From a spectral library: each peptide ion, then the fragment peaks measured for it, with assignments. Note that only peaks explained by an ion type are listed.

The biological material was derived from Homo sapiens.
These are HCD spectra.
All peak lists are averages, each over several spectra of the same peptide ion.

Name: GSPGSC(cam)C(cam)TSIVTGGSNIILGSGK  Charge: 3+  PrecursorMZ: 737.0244
129.102	72	y1-H2O
130.086	10	y1-NH3
147.112	70	y1
186.123	11	y2-H2O
204.134	21	y2
291.165	10	y3
348.187	91	y4
461.273	89	y5
543.299	9	y12-H2O 2+
543.800	9	y12-H2O 2+ iso1
552.305	27	y12 2+
574.356	99	y6
687.438	14	y7
801.480	11	y8
876.294	12	b9-H2O
888.512	8	y9
894.306	15	b9
945.533	23	y10
989.380	12	b10-H2O
1002.552	100	y11
1007.390	21	b10
1103.602	96	y12
Reliability: very high

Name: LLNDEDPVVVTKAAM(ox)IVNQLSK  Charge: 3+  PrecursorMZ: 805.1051
197.130	14	int. PV
199.180	100	a2
201.124	10	int. VT
227.176	32	b2
228.138	9	int. LN
230.078	26	int. ND
234.145	20	y2
296.198	17	int. PVV
347.230	15	y3
474.150	18	int. NDED
475.283	9	y4
589.328	18	y5
688.400	11	y6
825.498	13	y16-CH4SO 2+
825.998	15	y16-CH4SO 2+ iso1
857.497	32	y16 2+
858.003	38	y16 2+ iso1
915.012	12	y17 2+
1019.551	13	y9
1026.597	14	y10-CH4SO
1090.588	22	y10
1094.071	13	y20 2+
1094.569	25	b10
1319.749	19	y12
1418.807	15	y13
Reliability: very high